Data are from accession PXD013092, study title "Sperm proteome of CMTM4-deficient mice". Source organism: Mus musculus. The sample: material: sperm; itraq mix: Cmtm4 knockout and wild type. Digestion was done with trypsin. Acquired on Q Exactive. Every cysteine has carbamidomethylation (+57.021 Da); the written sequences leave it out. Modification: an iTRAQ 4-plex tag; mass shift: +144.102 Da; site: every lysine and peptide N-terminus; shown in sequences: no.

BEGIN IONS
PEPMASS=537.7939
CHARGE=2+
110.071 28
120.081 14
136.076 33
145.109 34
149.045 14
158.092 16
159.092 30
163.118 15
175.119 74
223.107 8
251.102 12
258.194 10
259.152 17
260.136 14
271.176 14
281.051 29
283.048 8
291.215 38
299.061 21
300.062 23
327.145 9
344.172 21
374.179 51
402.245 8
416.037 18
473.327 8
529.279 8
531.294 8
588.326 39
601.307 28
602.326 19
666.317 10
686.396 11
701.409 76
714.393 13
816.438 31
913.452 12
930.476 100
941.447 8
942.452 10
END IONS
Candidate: NDIGGLWR
Assignment confidence: firm, 99%
Modifications: only the fixed ones; Mass error: -0.7 ppm; Intensity explained: 48%; Backbone bonds with an ion: 6 of 7; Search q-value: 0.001; From protein: Flavin-containing monooxygenase (Gm4846, B2RWH8); Protein positions: 36-43; Residues the ladder does not order: none
Annotation: {"y1 +R": 175.119, "y5": 588.326, "y6 +I": 701.409, "y7 +D": 816.438, "b1 +N": 259.152, "b2 +D": 374.179, "b5 +IGG": 601.307, "b6 +L": 714.393, "y1-NH3": 158.092, "y2-NH3": 344.172, "a6": 686.396, "precursor-NH3^2": 529.279, "imm W": 159.092, "cleaved tag": 145.109}